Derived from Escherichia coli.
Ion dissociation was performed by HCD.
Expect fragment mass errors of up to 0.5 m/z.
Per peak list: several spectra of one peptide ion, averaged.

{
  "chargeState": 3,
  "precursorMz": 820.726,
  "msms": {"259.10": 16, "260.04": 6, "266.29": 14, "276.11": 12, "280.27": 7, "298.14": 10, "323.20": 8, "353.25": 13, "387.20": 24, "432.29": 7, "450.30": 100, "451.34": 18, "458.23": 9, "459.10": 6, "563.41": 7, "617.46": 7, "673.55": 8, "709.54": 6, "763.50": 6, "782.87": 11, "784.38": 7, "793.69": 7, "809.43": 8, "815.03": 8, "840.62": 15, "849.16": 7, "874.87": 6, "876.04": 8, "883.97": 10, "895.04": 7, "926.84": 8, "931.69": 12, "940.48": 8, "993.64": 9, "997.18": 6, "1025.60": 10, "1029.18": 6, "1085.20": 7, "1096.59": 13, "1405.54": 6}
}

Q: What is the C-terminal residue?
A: Residue: lysine (K).

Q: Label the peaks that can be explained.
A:
y2+ 266.29
y3+ 353.25
y4+ 450.30
y5+ 563.41
y7+ 763.50
y9+ 1025.60
y10+ 1096.59
y11++ 617.46
y17++ 993.64
y18++ 1029.18
b2+ 276.11
y4-H2O+ 432.29
b2-NH3+ 259.10
b3-NH3+ 387.20
b4-NH3+ 458.23
b13-H2O++ 782.87
b15-H2O++ 883.97
b16-H2O++ 940.48
precursor-H2O+++ 815.03
y4+ 13C 451.34

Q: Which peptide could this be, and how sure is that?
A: QM[+15.9949]QAEC[+57.0215]TFTNHAFDSLIPSL[+6.0201]K
Chance of being right: 99%

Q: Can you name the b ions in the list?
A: b2.